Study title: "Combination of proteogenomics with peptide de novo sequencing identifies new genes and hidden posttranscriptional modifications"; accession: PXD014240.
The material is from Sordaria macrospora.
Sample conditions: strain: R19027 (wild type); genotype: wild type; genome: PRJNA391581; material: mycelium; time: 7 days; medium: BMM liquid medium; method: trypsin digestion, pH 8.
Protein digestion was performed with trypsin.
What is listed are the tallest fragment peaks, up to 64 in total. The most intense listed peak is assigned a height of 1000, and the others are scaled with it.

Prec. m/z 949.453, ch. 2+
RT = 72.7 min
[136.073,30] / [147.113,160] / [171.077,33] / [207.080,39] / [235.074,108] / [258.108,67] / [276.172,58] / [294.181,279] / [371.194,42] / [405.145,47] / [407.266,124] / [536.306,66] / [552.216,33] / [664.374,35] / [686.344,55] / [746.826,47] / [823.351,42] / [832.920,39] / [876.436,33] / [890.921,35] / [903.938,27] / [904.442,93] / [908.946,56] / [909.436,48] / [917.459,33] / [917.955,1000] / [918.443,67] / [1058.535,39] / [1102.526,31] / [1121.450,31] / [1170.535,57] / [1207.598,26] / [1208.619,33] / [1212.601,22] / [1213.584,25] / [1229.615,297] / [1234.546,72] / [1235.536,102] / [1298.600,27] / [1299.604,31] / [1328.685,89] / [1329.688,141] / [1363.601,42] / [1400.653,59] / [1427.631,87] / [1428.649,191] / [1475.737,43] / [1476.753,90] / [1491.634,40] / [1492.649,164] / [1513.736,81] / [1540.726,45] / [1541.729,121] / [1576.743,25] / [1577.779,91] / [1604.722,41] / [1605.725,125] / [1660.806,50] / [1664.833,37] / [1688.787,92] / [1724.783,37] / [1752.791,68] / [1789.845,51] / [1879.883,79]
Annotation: no assignments
Best match: no confident match
Measured neutral mass: 1896.891 Da